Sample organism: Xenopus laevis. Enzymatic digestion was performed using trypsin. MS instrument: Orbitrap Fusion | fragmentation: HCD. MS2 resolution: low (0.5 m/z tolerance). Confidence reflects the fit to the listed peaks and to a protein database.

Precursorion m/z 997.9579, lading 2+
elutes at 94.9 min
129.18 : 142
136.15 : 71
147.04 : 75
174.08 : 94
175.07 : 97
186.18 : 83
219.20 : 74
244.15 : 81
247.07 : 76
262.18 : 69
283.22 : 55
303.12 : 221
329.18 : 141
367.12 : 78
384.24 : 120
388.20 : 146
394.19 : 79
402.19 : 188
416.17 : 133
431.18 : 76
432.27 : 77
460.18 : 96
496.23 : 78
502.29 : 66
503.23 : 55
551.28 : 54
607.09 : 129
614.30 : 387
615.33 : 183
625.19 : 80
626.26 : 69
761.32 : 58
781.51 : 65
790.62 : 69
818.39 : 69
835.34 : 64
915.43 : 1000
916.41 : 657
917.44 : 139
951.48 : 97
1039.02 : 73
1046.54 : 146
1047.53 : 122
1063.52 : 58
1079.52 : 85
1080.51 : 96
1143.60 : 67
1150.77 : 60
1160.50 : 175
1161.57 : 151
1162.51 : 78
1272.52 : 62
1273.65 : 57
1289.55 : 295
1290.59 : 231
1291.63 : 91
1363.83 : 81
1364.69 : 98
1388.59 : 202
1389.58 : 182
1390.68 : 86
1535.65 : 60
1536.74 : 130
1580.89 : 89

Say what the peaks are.
175.07 -> y1 | 186.18 -> a3 | 329.18 -> b4 | 384.24 -> y3-H2O | 402.19 -> y3 | 432.27 -> a5 | 460.18 -> b5 | 607.09 -> b6 | 614.30 -> y5 | 615.33 -> y5 M+1 | 761.32 -> y6 | 818.39 -> y7 | 835.34 -> b8 | 915.43 -> y8 | 916.41 -> y8 M+1 | 1046.54 -> y9 | 1047.53 -> y9 M+1 | 1063.52 -> b10-NH3 | 1080.51 -> b10 | 1143.60 -> y10-NH3 | 1160.50 -> y10 | 1161.57 -> y10 M+1 | 1272.52 -> y11-NH3 | 1273.65 -> y11-NH3 M+1 | 1289.55 -> y11 | 1290.59 -> y11 M+1 | 1388.59 -> y12 | 1389.58 -> y12 M+1 | 1535.65 -> y13

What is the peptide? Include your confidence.
GGVDMFVENMPGFPDNIR - 99%